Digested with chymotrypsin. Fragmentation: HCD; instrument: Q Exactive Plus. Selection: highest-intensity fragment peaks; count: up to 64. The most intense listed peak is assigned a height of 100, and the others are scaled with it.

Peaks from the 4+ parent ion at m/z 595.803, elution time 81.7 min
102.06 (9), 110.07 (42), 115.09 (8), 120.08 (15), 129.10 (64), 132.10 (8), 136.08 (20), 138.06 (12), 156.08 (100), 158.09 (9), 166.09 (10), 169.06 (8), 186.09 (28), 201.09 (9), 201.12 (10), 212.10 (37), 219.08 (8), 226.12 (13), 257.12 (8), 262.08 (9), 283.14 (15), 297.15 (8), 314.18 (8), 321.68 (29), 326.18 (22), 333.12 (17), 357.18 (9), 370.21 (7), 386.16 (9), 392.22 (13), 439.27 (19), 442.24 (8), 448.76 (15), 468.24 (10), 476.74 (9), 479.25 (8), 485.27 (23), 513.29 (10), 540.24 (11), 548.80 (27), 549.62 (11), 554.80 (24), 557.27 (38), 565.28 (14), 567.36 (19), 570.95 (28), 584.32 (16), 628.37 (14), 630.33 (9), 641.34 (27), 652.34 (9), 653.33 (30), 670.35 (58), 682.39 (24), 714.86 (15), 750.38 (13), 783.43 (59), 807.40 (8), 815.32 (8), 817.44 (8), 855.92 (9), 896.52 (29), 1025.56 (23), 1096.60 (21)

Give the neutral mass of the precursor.
The value is 2379.183 Da, the product of (m/z − 1.00728) and 4.

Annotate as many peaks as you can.
102.06 = Imm-E | 110.07 = Imm-H | 156.08 = y1 | 158.09 = a2 | 169.06 = b2-NH3 | 186.09 = b2 | 201.09 = int. AE | 212.10 = int. PN | 219.08 = int. AM(ox) | 257.12 = int. NAA | 262.08 = int. M(ox)N | 283.14 = int. PNA | 297.15 = b3-NH3 | 314.18 = b3 | 326.18 = y3 | 333.12 = int. NAM(ox) | 357.18 = int. QDL | 386.16 = int. NAAE | 392.22 = y7++ | 439.27 = y4 | 442.24 = b4 | 448.76 = y8++ | 476.74 = b9++ | 485.27 = int. KQDL | 513.29 = y9++ | 540.24 = b5-NH3 | 548.80 = y10++ | 557.27 = b5 | 567.36 = y5 | 570.95 = y16+++ | 584.32 = y11++ | 641.34 = y12++ | 652.34 = b6-H2O | 653.33 = b6-NH3 | 670.35 = b6 | 682.39 = y6 | 714.86 = y13++ | 750.38 = y14++ | 783.43 = y7 | 807.40 = y15++ | 855.92 = y16++ | 896.52 = y8 | 1025.56 = y9 | 1096.60 = y10

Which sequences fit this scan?
ANKQDLPNAM(ox)NAAEITDKLGLH
Reliability: firm, 99%

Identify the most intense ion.
You are looking at y1 at m/z 156.08, which corresponds to the last residue (H), charge 1+.

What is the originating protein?
ADP-ribosylation factor 1 (ARF1, P84077), residues 125 to 146 (other genes whose proteins hold it: 1).

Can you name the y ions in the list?
y1, y3, y4, y5, y6, y7, y8, y9, y10, y11, y12, y13, y14, y15 and y16.

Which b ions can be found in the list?
b2, b3, b4, b5, b6 and b9.